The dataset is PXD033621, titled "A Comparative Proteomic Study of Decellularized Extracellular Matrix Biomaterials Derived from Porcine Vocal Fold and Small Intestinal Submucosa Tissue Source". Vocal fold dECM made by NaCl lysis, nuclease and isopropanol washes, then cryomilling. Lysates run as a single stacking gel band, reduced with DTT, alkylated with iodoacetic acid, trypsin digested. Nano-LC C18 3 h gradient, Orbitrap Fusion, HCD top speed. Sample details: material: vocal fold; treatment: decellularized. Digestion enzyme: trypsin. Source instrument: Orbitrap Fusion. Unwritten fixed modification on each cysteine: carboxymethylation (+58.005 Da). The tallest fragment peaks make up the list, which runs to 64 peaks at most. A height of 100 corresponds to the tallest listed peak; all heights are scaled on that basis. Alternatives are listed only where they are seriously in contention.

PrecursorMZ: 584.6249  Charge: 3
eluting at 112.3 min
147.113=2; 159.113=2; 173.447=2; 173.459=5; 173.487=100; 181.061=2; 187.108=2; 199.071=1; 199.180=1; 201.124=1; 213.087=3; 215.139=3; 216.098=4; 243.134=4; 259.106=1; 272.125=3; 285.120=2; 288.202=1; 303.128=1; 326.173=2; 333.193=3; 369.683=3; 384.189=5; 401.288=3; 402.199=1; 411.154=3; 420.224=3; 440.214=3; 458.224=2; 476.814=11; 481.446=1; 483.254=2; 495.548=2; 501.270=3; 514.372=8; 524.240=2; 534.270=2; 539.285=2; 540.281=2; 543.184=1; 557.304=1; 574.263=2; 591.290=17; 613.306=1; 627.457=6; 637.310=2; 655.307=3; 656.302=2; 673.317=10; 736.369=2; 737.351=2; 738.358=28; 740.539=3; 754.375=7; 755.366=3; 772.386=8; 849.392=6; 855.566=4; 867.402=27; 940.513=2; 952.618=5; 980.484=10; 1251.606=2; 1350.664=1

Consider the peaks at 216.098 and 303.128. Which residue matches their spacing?
The match is serine (S): gap 87.030, residue mass 87.032.

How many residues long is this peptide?
16 residues in total.

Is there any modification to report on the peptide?
Modifications to report: none.

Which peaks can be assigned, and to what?
y1 +K: 147.113
y2 +W: 333.193
y3 +S: 420.224
y4 +N: 534.270
y5 +G: 591.290
y6 +F: 738.358
y6 2+: 369.683
y7 +E: 867.402
y8 +L: 980.484
y9 2+ +V: 540.281
y11 +GD: 1251.606
y12 +V: 1350.664
b2 +SQ: 216.098
b3 +S: 303.128
b4 +V: 402.199
b5 +V: 501.270
b7 +GD: 673.317
b8 +V: 772.386
y5-NH3: 574.263
y7-H2O: 849.392
b2-NH3: 199.071
b3-H2O: 285.120
b4-H2O: 384.189
b5-H2O: 483.254
b7-H2O: 655.307
b8-H2O: 754.375
int. SV-CO: 159.113
int. SV: 187.108
int. LE-CO: 215.139
int. LE: 243.134
int. GNS: 259.106
int. VGD: 272.125

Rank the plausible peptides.
#1 SQSVVGDVLEFGNSWK (secure, 99%)

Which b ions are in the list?
b2, b3, b4, b5, b7 and b8.

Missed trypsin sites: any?
Count: 0.

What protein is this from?
Mucin 5AC, oligomeric mucus/gel-forming (MUC5AC, A0A8W4FM62), residues 1013 to 1028 (other genes whose proteins hold it: 14).

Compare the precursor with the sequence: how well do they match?
Error in ppm: +0.1 (calculated m/z 584.6248).